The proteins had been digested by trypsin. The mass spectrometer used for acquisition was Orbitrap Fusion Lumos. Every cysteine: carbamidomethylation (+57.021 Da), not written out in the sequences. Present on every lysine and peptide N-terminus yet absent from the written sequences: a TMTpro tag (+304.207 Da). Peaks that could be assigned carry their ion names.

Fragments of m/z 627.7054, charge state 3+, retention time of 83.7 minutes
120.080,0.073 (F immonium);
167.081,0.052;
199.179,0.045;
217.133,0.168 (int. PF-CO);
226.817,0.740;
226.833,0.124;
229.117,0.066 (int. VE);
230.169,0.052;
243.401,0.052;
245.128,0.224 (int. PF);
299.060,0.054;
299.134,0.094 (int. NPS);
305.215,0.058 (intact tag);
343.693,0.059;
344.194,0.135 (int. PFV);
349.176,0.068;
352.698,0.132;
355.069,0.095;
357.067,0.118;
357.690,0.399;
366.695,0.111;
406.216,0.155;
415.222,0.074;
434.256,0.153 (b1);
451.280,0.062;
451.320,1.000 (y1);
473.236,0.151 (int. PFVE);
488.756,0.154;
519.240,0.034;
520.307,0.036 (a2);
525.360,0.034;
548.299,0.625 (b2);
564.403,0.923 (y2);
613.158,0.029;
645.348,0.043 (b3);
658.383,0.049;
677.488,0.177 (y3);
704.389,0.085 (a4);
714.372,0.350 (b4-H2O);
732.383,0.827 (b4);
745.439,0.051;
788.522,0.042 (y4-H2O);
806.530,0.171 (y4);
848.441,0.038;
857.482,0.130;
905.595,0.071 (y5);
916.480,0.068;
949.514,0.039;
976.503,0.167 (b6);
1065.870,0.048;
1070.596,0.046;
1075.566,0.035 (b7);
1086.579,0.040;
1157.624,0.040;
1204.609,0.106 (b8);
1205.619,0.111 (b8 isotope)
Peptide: ENPSPFVEILK (99%)
Formula: C75[13C]14H143N15[15N]4O24
Calculated monoisotopic mass: 1880.0904 Da
Share of listed intensity explained: 65%
Bond coverage: 9 of 10
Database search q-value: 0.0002
Measured neutral mass: 1880.094 Da
Residues the ladder does not order: P5-F6